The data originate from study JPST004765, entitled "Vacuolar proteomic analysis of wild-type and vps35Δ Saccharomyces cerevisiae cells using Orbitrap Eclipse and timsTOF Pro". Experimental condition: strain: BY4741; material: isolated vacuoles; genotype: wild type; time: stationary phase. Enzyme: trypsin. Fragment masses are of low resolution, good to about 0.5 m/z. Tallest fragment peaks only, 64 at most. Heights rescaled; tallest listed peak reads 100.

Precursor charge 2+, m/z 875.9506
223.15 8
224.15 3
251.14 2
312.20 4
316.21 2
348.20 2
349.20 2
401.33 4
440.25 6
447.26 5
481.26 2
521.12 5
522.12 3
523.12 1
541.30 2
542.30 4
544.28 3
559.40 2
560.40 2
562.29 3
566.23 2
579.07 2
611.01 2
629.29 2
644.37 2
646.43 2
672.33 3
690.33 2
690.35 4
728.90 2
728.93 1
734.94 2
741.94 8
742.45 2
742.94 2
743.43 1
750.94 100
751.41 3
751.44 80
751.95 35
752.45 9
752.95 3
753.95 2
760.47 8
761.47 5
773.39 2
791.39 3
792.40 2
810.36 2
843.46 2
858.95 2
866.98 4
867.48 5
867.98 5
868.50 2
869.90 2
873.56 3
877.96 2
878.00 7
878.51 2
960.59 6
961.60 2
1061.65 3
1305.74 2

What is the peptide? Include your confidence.
#1 SYPVDQTSLNSGTLIR (0.99)

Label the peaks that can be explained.
a2 (223.15) | y3 (401.33) | b4 (447.26) | y5-NH3 (542.30) | b5-H2O (544.28) | y5 (559.40) | b5 (562.29) | y6 (646.43) | b6-H2O (672.33) | b6 (690.35) | y14-H2O(2+) (741.94) | y14(2+) (750.94) | y7 (760.47) | y7 isotope (761.47) | b7 (791.39) | b7 isotope (792.40) | precursor-H2O(2+) (866.98) | y8 (873.56) | b8 (878.51) | y9 (960.59) | y9 isotope (961.60) | y10 (1061.65)

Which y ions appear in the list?
y3, y5, y6, y7, y8, y9, y10 and y14.

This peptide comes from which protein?
Glucokinase-1 (GLK1, P17709), residues 164 to 179.

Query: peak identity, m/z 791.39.
m/z 791.39 is assigned as b7, that is, the first 7 residues (SYPVDQT), charge 1+.